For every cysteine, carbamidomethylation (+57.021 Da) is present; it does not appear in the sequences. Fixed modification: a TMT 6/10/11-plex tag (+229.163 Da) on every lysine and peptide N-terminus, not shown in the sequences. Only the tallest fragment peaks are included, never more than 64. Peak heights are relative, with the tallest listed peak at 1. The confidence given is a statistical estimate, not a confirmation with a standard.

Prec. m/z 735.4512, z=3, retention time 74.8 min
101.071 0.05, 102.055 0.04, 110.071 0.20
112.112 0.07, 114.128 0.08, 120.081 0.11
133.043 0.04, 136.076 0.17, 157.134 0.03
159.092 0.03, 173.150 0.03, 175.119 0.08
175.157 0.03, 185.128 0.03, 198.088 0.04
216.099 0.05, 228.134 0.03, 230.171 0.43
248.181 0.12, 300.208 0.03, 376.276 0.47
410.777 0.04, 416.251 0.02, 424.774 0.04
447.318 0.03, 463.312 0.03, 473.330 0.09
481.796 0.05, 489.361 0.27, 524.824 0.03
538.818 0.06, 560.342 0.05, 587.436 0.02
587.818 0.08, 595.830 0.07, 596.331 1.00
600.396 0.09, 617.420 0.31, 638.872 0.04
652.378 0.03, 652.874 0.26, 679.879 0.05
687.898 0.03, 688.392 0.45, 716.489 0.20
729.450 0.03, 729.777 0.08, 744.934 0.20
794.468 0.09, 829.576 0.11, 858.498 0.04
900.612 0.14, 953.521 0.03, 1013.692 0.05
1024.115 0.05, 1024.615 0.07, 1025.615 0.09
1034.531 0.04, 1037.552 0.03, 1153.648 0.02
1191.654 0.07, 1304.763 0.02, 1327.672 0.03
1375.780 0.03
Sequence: KNFNNDIALVQLK
ID confidence: confident, 99%
PTMs: only the fixed ones; Formula: C92[13C]12H173N22[15N]3O26; Calculated monoisotopic mass: 2203.3297 Da; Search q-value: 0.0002; Measured neutral mass: 2203.332 Da; Residues whose order the peaks leave open: K1-F3
Ions assigned: y1 (376.276) | y2 (489.361) | y3 (617.420) | y4 (716.489) | y5 (829.576) | y6 (900.612) | y7 (1013.692) | b3^2 (424.774) | b4^2 (481.796) | b5^2 (538.818) | b6 (1191.654) | b6^2 (596.331) | b7^2 (652.874) | b8 (1375.780) | b8^2 (688.392) | b9^2 (744.934) | b10^2 (794.468) | b11^2 (858.498) | y3-NH3 (600.396) | b6-NH3^2 (587.818) | b8-NH3^2 (679.879) | parent-H2O^3 (729.450) | parent-NH3^3 (729.777) | IA-CO internal (157.134) | IA internal (185.128) | VQ internal (228.134) | Q immonium (101.071) | F immonium (120.081) | cleaved tag (230.171)

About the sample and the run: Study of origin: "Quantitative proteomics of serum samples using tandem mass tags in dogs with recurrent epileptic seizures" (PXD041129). Organism: Canis lupus. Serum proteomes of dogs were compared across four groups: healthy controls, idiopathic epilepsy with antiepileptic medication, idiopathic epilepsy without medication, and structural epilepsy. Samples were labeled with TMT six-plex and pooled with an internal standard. Experimental condition: material: serum. The protein sample was treated with trypsin for digestion. What were the spectra measured on? Q Exactive.